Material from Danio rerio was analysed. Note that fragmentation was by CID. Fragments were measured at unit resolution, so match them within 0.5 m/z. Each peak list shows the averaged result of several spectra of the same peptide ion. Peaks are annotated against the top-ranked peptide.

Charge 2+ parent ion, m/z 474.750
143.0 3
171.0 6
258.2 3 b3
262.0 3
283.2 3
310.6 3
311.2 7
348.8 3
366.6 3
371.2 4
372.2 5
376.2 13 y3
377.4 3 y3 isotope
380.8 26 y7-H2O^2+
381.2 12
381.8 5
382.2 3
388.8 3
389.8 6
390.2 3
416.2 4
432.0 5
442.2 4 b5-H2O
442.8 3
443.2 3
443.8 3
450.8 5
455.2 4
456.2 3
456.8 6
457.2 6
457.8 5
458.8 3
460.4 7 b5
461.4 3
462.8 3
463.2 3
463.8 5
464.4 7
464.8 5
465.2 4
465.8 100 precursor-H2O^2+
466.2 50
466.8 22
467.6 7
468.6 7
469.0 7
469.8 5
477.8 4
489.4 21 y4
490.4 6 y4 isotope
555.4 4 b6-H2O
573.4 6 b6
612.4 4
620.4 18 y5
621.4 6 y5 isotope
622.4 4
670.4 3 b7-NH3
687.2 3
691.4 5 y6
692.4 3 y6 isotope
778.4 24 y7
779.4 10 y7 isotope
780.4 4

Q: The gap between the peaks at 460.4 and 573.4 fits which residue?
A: That is a gap of 113.0, so it matches leucine or isoleucine (L/I) (residue mass 113.1).

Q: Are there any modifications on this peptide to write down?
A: No.

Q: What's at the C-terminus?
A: Arginine (R).

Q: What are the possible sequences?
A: VASAMLNSR (confidence 0.99)

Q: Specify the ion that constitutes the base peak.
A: Ion: precursor-H2O^2+. m/z: 465.8. Corresponds to the whole peptide after loss of water.

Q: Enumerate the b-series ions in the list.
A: b3, b5 and b6.